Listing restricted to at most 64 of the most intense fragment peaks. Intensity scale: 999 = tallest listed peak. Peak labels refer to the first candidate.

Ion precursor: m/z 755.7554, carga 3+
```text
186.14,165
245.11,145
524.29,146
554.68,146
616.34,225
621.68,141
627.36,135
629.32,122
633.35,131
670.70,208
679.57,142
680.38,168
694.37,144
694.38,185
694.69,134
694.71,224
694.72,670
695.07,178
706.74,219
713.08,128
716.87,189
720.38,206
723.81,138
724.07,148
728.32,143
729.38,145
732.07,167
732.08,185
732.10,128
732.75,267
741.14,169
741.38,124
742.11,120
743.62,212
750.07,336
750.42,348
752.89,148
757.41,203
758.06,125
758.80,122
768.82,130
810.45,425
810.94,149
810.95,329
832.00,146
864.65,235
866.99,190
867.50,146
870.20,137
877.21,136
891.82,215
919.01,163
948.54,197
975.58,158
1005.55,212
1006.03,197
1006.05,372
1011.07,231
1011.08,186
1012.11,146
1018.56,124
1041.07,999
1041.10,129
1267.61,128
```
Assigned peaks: 245.11 = y2, 616.34 = y10^2+, 680.38 = y11^2+, 810.45 = y13^2+, 866.99 = y14^2+, 948.54 = y15^2+, 1005.55 = y16^2+, 670.70 = y16^3+, 1041.07 = y17^2+, 694.38 = y17^3+, 732.08 = y18^3+, 1011.07 = b17^2+, 750.07 = precursor-NH3^3+, 1006.05 = y16^2+ isotope
Sequence: ALANYILFKGKWKKPFDPE (fairly confident, 90%)
Calculated monoisotopic mass: 2264.2358 Da; Precursor error: +3.8 ppm; Cleavages seen: 9 of 18; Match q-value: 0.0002; Neutral mass: 2264.244 Da; Stretches of unproven order: L7-F8, G10-D17, P18-E19

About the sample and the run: The sample was obtained from Mus musculus. Sample conditions: material: liver; extract: endogenous peptide extract. The experiment did not involve protease digestion of the sample. Data acquired on timsTOF HT.